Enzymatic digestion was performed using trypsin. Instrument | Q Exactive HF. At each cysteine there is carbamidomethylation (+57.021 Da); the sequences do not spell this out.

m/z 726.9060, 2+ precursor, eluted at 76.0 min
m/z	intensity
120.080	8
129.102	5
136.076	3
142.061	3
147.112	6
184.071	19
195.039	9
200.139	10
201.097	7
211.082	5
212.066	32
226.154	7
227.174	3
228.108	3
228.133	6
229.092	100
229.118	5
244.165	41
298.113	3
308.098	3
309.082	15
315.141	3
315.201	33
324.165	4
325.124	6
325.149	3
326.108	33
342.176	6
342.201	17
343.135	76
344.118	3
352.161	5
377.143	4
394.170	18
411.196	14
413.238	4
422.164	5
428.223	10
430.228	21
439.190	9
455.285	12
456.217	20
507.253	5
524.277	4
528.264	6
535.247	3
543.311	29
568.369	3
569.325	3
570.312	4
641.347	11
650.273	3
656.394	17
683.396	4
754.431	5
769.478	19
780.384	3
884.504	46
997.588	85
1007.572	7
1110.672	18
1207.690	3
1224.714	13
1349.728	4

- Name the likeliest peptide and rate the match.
  NNNILDLILDAPK (confidence 0.99)

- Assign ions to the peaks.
  129.102	y1-H2O+
147.112	y1+
200.139	NI-CO internal
201.097	a2+
211.082	b2-H2O+
212.066	b2-NH3+
226.154	y2-H2O+
227.174	IL internal
228.133	NI internal
229.092	b2+
229.118	LD internal
244.165	y2+
315.141	a3+
315.201	y3+
325.124	b3-H2O+
326.108	b3-NH3+
342.176	NNI internal
342.201	ILD internal
343.135	b3+
413.238	ILDA internal
428.223	a4+
430.228	y4+
439.190	b4-NH3+
455.285	ILDL internal
456.217	b4+
543.311	y5+
656.394	y6+
769.478	y7+
780.384	b7-NH3+
884.504	y8+
997.588	y9+
1110.672	y10+
1207.690	y11-NH3+
1224.714	y11+